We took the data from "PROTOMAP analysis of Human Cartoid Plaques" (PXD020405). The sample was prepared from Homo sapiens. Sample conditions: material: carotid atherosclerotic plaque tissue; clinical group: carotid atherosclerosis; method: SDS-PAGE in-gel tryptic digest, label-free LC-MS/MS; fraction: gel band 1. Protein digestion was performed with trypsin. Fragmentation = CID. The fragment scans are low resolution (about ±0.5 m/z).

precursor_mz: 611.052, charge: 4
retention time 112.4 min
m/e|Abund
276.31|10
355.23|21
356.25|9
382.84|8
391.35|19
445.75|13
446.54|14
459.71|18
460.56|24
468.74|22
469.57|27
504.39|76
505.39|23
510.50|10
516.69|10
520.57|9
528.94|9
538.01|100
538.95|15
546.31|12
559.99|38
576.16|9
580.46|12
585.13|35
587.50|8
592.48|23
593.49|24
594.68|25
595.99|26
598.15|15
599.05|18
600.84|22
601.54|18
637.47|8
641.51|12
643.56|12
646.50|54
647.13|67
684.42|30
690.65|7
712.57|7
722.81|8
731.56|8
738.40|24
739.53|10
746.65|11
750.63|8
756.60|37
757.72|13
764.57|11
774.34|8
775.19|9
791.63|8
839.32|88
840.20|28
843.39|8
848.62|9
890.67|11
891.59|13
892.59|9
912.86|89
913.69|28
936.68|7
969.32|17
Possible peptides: {"VSGQ[Deamidated]GLHEGHTFEPAEFIIDTR": "50%", "VSGQGLHEGHTFEPAEFIIDTR via the M+1 peak": "35%"}
The extra dalton could be deamidation or an isotope peak.
Species: Homo sapiens
Peak assignments, assuming the first: y2 276.31; b4-H2O 355.23; y6++ 382.84; y3 391.35; y4 504.39; y4 M+1 505.39; b16+++ 559.99; y10++ 595.99; b18+++ 647.13; b20+++ 722.81; b21+++ 756.60; y6 764.57; b15++ 775.19; b16++ 839.32; b17++ 912.86